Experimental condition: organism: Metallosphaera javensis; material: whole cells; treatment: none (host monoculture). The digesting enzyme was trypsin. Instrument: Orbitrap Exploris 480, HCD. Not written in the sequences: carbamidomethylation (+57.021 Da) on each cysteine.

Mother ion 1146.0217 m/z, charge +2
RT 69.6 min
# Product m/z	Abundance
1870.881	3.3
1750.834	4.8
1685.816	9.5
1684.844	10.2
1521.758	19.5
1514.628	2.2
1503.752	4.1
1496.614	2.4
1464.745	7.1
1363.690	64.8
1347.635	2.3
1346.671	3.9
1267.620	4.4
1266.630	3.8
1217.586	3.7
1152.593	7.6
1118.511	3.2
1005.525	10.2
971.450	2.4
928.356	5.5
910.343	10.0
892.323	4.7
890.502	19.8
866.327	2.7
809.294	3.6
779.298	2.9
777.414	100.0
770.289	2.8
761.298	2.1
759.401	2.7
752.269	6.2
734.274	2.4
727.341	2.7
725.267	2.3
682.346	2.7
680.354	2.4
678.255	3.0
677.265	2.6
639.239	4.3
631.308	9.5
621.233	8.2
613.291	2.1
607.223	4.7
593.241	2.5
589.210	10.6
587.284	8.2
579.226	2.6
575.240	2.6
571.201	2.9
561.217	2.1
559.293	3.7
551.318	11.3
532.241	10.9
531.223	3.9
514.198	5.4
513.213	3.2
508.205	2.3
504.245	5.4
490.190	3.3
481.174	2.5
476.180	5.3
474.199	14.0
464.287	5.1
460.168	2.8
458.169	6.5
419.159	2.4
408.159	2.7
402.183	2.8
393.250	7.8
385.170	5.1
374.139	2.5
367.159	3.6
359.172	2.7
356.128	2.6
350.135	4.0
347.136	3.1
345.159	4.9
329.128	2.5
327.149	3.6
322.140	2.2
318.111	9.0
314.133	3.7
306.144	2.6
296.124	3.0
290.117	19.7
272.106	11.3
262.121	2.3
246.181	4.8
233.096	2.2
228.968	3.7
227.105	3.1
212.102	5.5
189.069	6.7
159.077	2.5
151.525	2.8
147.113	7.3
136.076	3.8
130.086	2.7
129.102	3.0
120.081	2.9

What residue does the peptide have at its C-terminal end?
Lysine, i.e. K.

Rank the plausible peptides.
MGTMGEYGTPNFDIPESAFVK
Confidence in the match: 0.99

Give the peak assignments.
ion	m/z
imm. F	120.081
y1-18	129.102
y1-17	130.086
imm. Y	136.076
y1	147.113
int GT	159.077
b2	189.069
int PN	212.102
int TM	233.096
y2	246.181
a3	262.121
b3-18	272.106
b3	290.117
int PES-18	296.124
int SAF	306.144
int PES	314.133
int MGE	318.111
int YGT	322.140
int GTMG	347.136
int GEY	350.135
int PNF	359.172
int PESA	385.170
y3	393.250
int TMGE	419.159
b5-18	460.168
y4	464.287
int PNFD	474.199
int MGEY	481.174
int PESAF	532.241
y5	551.318
a6	579.226
int PNFDI	587.284
b6-18	589.210
b6	607.223
int PESAFV	631.308
y6	680.354
y12^2+	682.346
b7-18	752.269
y7-18	759.401
b7	770.289
y7	777.414
b8-18	809.294
y8	890.502
b9-18	910.343
b9	928.356
y9	1005.525
y10	1152.593
y11	1266.630
y12-17	1346.671
y12	1363.690
y13	1464.745
b14-18	1496.614
y14-18	1503.752
b14	1514.628
y14	1521.758
y17	1870.881

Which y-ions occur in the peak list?
y1, y2, y3, y4, y5, y6, y7, y8, y9, y10, y11, y12, y13, y14 and y17.

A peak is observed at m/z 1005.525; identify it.
The ion y9 accounts for m/z 1005.525: the last 9 residues (DIPESAFVK), charge 1+.

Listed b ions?
b2, b3, b6, b7, b9 and b14.